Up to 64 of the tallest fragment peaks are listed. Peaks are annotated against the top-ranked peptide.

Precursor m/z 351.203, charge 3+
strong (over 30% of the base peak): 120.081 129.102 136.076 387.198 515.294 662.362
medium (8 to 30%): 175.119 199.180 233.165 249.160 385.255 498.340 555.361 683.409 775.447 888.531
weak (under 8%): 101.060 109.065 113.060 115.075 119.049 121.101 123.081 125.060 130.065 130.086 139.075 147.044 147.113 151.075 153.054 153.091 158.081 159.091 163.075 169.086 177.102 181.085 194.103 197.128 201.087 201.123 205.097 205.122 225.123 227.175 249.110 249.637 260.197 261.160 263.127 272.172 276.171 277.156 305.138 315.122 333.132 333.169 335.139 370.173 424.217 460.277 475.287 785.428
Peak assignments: 175.12 [y1 +R], 387.20 [y3 +PD], 194.10 [y3(2+)], 515.29 [y4 +K], 662.36 [y5 +F], 775.45 [y6 +L], 888.53 [y7 +L], 277.16 [b2 +YL], 370.17 [y3-NH3], 249.64 [y4-NH3(2+)], 249.16 [a2], 199.18 [internal LL-CO], 227.18 [internal LL], 233.17 [internal LF-CO], 261.16 [internal LF], 276.17 [internal FK], 120.08 [Imm-F], 136.08 [Imm-Y]
Top candidate: YLLFKPDR [secure, 99%]
Modifications: none | Monoisotopic mass: 1050.5862 Da | Share of listed intensity explained: 65% | Backbone bonds with an ion: 6 of 7 | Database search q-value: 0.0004 | Precursor neutral mass: 1050.587 Da | Residues whose order the peaks leave open: P6-D7

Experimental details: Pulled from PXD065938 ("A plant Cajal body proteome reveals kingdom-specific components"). Species of origin: Nicotiana benthamiana. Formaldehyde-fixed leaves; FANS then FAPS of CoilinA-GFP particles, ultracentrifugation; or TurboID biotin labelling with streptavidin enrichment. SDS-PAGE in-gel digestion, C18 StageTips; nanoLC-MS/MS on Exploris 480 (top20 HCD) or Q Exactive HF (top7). Experimental condition: material: leaf nuclear fractions and isolated Cajal bodies; extract: fluorescence-activated sorted nuclei and particles, crosslink reversed; method: label-free, Orbitrap Exploris 480, top20 HCD; pooled peak list. The proteins were cleaved with trypsin. Fragments with a clear isotope pattern were recalculated as singly charged ions.